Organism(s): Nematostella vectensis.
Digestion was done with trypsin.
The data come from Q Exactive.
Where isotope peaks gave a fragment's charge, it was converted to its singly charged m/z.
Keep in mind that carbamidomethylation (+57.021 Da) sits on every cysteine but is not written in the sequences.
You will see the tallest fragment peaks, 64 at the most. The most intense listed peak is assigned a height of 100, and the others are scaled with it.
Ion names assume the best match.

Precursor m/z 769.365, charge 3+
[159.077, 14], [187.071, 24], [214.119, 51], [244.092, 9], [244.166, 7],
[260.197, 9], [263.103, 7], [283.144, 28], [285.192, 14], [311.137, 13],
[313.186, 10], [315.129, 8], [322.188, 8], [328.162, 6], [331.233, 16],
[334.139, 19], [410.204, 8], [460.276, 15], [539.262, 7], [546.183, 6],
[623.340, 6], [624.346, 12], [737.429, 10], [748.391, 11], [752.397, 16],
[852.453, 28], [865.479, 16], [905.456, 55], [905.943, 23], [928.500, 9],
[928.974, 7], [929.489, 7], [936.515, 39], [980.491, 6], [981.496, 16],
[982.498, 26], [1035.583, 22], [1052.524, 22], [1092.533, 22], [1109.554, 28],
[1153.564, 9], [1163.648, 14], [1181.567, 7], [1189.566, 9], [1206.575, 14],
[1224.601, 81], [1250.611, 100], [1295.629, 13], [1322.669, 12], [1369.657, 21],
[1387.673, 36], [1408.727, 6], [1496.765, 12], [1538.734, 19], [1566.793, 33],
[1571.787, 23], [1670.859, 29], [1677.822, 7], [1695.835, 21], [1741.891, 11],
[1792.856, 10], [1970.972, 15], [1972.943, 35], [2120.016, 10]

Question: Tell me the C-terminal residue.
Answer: Residue: lysine (K).

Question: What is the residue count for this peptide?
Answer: 20 residues in total.

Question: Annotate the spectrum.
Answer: 159.077 [a2] | 187.071 [b2] | 315.129 [int NEA] | 334.139 [b3] | 752.397 [y6] | 865.479 [y7] | 936.515 [y8] | 1035.583 [y9] | 1163.648 [y10] | 1408.727 [y12] | 1566.793 [y14] | 1677.822 [y15-H2O] | 1695.835 [y15] | 1792.856 [y16-NH3] | 1972.943 [y17] | 2120.016 [y18]

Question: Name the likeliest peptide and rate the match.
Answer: GEFYNEASNMQVAINEAYKK
How sure: very strong

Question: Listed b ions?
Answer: b2 and b3.

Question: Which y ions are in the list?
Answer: y6, y7, y8, y9, y10, y12, y14, y15, y17 and y18.

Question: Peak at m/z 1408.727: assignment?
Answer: Identity of m/z 1408.727: y12 - the last 12 residues (NMQVAINEAYKK), charge 1+.

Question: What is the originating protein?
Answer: NADH dehydrogenase [ubiquinone] flavoprotein 1, mitochondrial (NEMVEDRAFT_v1g181539, A7RST7), residues 171 to 190.